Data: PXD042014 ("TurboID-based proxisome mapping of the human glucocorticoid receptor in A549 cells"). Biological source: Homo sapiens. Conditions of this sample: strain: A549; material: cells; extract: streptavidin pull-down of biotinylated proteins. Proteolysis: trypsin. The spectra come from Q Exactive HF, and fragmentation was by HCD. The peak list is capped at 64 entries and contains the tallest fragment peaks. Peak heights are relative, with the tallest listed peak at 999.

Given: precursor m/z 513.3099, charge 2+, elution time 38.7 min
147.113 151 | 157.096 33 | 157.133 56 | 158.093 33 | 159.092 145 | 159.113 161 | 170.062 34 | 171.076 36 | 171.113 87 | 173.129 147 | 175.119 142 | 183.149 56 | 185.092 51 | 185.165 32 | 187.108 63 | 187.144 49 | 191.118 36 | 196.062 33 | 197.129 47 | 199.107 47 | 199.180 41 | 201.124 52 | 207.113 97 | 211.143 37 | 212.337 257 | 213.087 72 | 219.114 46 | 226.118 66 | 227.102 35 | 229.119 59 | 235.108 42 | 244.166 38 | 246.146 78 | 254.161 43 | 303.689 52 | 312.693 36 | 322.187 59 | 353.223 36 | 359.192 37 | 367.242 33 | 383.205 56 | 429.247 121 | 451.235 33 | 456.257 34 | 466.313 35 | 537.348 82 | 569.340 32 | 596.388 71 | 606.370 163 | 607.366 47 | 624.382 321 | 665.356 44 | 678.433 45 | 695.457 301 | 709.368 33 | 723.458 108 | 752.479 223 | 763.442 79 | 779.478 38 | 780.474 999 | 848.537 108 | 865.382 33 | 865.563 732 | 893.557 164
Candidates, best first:
#1 RPLVASVGLN (confidence 99%)
Formula: C45H80N14O13
Precursor error: +2.3 ppm
Measured neutral mass: 1024.605 Da
Termini: one end was not made by the enzyme
Residues whose order the peaks leave open: R1-P2
Assigned peaks: 246.146 y2 | 254.161 b2 | 367.242 b3 | 466.313 b4 | 537.348 b5 | 624.382 b6 | 312.693 b6 2+ | 723.458 b7 | 780.474 b8 | 893.557 b9 | 229.119 y2-NH3 | 606.370 b6-H2O | 607.366 b6-NH3 | 303.689 b6-H2O 2+ | 353.223 b7-H2O 2+ | 763.442 b8-NH3 | 596.388 a6 | 695.457 a7 | 752.479 a8 | 865.563 a9